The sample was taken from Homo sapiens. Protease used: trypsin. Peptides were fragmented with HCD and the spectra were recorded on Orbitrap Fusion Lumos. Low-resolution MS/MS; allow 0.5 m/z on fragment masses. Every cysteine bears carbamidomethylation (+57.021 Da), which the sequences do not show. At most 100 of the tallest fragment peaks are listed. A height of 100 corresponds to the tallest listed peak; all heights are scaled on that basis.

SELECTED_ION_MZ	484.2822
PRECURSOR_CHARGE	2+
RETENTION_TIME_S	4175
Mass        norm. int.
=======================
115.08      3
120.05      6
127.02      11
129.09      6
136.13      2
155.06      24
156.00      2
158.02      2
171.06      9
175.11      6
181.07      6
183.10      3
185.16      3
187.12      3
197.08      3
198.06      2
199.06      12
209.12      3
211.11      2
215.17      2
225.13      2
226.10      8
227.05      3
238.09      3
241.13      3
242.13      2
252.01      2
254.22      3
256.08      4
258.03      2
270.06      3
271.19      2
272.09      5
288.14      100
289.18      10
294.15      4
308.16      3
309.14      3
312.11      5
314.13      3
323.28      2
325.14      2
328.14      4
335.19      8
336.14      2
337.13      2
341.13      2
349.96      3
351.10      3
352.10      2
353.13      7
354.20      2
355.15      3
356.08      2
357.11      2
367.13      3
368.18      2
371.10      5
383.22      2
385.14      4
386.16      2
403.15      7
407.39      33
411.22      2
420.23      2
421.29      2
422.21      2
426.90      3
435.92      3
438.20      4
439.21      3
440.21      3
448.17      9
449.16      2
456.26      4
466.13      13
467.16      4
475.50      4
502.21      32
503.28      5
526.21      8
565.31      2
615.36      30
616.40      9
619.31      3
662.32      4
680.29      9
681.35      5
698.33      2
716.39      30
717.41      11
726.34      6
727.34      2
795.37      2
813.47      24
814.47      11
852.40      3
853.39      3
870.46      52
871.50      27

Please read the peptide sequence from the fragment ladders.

The neutral mass calculated from the precursor m/z 484.2822 and charge 2+ is 966.550 Da.

The y-ion series, read from the C-terminus, with a start of 19.018 (water plus a proton):
y1 175.11: +156.09 = R
y2 288.14: +113.03 = L/I
y3 403.15: +115.01 = D
y4 502.21: +99.06 = V
y5 615.36: +113.15 = L/I
y6 716.39: +101.03 = T
y7 813.47: +97.08 = P
y8 870.46: +56.99 = G
Subtracting the last y ion from MH+: 97.10 = P

The b series is read from the N-terminus and starts from a proton (1.007):
b2 155.06: +154.05 = a gap that may be G + P (this step gives no order)
b3 252.01: +96.95 = P
b4 353.13: +101.12 = T
b5 466.13: +113.00 = L/I
b6 565.31: +99.18 = V
b7 680.29: +114.98 = D
Between the last b ion and the whole peptide (MH+ - H2O): 269.26 = a gap that may be L/I + R (this step gives no order)

Peptide: PGPTIVDLR | calculated mass: 966.550 Da. These steps cannot tell L from I.

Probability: 99%
Assigned peaks:
- a2, 127.02
- b2, 155.06
- y1-NH3, 158.02
- y1, 175.11
- b3, 252.01
- y2, 288.14
- b4-H2O, 335.19
- b4, 353.13
- b4 M+1, 354.20
- y3-H2O, 385.14
- y3, 403.15
- y7^2, 407.39
- b5-H2O, 448.17
- b5-H2O M+1, 449.16
- b5, 466.13
- b5 M+1, 467.16
- y4, 502.21
- y4 M+1, 503.28
- b6, 565.31
- y5, 615.36
- y5 M+1, 616.40
- b7-H2O, 662.32
- b7, 680.29
- b7 M+1, 681.35
- y6-H2O, 698.33
- y6, 716.39
- y6 M+1, 717.41
- y7, 813.47
- y7 M+1, 814.47
- y8-H2O, 852.40
- y8-NH3, 853.39
- y8, 870.46
- y8 M+1, 871.50